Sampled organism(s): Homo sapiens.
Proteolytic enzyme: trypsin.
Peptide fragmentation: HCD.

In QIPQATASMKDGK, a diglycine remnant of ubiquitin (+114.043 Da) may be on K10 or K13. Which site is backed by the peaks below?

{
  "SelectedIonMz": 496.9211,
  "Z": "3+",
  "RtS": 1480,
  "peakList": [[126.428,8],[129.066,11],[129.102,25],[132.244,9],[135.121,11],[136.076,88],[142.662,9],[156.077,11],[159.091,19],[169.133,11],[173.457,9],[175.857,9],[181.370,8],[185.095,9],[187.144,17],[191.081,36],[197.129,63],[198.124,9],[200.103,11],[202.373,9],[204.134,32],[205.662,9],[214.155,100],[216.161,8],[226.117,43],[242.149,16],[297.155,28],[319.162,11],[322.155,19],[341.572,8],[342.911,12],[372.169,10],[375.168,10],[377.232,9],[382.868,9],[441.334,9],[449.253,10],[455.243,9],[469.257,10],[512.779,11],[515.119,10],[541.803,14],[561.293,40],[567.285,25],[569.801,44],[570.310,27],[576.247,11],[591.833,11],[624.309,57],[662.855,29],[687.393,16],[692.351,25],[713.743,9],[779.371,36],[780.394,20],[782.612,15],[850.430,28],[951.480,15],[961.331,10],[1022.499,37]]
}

When tested against y2 at 204.134 and y3 at 319.162, the placement at K10 holds and the placement at K13 does not. The modification lies on K10, hence QIPQATASMK[+114.0429]DGK.

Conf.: very high
Ion assignments:
- 129.102: y1-H2O
- 204.134: y2
- 214.155: a2
- 242.149: b2
- 297.155: internal-PQA
- 319.162: y3
- 449.253: b4-H2O
- 561.293: y4
- 567.285: y10-NH3++
- 576.247: internal-SMK[+114.0429]D
- 624.309: y11++
- 692.351: y5
- 779.371: y6
- 780.394: b8-NH3
- 850.430: y7
- 951.480: y8
- 1022.499: y9